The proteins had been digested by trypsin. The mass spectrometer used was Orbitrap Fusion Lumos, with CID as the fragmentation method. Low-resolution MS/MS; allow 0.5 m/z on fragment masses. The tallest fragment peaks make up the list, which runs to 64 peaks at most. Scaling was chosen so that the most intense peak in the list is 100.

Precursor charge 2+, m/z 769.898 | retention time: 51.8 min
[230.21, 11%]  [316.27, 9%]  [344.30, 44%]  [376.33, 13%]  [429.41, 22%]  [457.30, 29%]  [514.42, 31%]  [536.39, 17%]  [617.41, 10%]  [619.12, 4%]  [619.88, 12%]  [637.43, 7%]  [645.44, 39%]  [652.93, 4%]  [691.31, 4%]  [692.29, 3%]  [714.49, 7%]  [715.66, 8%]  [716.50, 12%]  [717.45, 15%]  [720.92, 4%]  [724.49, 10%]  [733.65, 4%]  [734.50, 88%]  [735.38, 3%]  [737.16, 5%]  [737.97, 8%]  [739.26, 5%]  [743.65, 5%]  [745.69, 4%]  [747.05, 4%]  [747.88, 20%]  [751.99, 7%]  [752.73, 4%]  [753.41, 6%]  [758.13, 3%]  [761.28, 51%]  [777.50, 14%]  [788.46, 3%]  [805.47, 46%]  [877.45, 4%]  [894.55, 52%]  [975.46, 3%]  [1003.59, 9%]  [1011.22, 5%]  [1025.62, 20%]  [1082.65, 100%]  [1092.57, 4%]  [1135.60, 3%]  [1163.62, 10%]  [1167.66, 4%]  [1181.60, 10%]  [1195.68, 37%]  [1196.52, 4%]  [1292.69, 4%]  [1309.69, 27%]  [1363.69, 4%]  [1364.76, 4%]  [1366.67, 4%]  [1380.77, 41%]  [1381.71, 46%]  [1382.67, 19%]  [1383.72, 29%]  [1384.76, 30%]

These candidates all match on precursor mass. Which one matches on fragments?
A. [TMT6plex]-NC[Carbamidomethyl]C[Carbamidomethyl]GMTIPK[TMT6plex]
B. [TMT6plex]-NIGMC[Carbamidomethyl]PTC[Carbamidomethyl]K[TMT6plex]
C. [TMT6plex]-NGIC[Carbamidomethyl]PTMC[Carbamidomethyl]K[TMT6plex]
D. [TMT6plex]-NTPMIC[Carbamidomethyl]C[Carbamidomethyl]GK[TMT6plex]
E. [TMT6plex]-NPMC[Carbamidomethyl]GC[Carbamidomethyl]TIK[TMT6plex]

(B)
Count of matched b and y ions: 5 for A, 15 for B, 8 for C, 5 for D and 4 for E.

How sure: near certain
Matched peaks: 316.27 [a1], 344.30 [b1], 376.33 [y1], 429.41 [a2], 457.30 [b2], 514.42 [b3], 536.39 [y2], 617.41 [a4], 637.43 [y3], 645.44 [b4], 716.50 [y4-H2O], 717.45 [y4-NH3], 734.50 [y4], 735.38 [y4 isotope], 761.28 [parent-H2O 2+], 777.50 [a5], 788.46 [b5-NH3], 805.47 [b5], 877.45 [y5-NH3], 894.55 [y5], 1003.59 [b7], 1025.62 [y6], 1082.65 [y7], 1135.60 [a8], 1163.62 [b8], 1195.68 [y8], 1196.52 [y8 isotope]